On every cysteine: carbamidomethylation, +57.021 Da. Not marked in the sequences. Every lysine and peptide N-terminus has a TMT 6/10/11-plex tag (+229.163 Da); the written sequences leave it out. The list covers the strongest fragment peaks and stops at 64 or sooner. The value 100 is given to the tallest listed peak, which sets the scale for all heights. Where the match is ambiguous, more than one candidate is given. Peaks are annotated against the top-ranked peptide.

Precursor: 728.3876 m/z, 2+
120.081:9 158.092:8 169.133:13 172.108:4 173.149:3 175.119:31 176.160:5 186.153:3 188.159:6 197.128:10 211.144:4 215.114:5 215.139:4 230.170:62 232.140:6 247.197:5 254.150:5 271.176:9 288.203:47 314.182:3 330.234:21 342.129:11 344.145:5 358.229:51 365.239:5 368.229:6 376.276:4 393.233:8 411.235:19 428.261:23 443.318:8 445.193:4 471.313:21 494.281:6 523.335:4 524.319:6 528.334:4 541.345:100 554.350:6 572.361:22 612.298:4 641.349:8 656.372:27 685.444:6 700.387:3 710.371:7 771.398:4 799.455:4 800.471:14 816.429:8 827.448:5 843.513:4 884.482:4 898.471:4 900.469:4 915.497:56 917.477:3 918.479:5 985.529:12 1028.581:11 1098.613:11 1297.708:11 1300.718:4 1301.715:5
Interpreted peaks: y1 +R (175.12); y2 +I (288.20); b1 +Y (393.23); b2 +T (494.28); b3 +F (641.35); b5 +SV (827.45); y1-17 (158.09); y2-17 (271.18); y5-17 (612.30); b4-18 (710.37); a1 (365.24); a5 (799.46); immonium F (120.08); whole tag (230.17)
Sequence: YTFSVPEDIR, 0.99
Mods: only the fixed ones
Formula: C64[13C]4H103N14[15N]O20
Calculated monoisotopic mass: 1454.7608 Da
Explained intensity: 27%
Cleavages seen: 6 of 9
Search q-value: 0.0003
Neutral mass: 1454.761 Da
Order taken from the database: S4-V5, P6-D8

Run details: The sample material stems from Sus scrofa domesticus. Conditions of this sample: material: lung tissue; tmt mix: control and hydrogen sulfide inhalation lung samples; fraction: fraction 4. Proteins were cut into peptides with trypsin. Spectra from Orbitrap Fusion Lumos, fragmentation method HCD.